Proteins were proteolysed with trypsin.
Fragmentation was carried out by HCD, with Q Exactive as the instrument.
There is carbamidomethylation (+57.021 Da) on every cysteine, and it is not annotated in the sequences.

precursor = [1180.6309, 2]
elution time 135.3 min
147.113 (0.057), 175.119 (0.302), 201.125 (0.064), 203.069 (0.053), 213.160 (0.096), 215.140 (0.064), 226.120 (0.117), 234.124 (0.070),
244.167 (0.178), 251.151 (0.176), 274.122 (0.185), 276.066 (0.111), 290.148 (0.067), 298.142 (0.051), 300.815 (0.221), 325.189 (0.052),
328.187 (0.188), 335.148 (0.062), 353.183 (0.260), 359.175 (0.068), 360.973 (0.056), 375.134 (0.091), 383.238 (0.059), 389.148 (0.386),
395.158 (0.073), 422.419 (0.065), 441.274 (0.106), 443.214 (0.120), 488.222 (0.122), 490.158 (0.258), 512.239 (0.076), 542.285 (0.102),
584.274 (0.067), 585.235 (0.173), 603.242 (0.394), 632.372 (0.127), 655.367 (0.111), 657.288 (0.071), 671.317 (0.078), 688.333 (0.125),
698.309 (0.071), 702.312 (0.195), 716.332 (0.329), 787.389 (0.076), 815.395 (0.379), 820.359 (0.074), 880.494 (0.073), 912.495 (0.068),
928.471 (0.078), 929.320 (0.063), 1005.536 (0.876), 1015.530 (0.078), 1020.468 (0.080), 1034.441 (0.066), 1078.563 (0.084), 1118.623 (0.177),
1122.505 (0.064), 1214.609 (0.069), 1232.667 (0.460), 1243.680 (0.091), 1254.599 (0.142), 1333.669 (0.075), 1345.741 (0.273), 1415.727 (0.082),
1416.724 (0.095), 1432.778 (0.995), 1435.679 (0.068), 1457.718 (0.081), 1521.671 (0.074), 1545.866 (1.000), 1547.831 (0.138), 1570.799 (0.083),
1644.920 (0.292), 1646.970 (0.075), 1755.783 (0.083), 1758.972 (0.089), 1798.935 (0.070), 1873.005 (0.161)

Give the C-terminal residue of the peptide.
Residue: arginine (R).

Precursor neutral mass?
Using (m/z − 1.00728) × 2, the mass is 2359.247 Da.

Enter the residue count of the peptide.
A total of 20 residues.

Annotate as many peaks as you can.
y13	1545.866
y12	1432.778
y8	1005.536
y10	1232.667
b5	603.242
b3	389.148
b7	815.395
b6	716.332
y1	175.119
y14	1644.920
y11	1345.741
int(CDVD)	490.158
int(VDL)	328.187
b2	274.122
y9	1118.623
b5-H2O	585.235
y5	632.372
a6	688.333
b4	488.222
int(DVDL)	443.214
int(CD)	276.066
int(DLVI)	441.274
int(LV)	213.160
int(CDV)	375.134
b8	928.471
b6-H2O	698.309
y2	290.148
int(TL)	215.140
int(IS)	201.125
int(NIP)	325.189

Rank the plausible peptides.
  ICDVDLVISLNIPFETLKDR (0.99)

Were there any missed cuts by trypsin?
1, on the C-terminal side of K18.

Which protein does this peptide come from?
Adenylate kinase 4, mitochondrial (Ak4, Q9WUS0), residues 103 to 122.

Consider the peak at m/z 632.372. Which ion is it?
Ion y5 is the peak at m/z 632.372: the last 5 residues (TLKDR), charge 1+.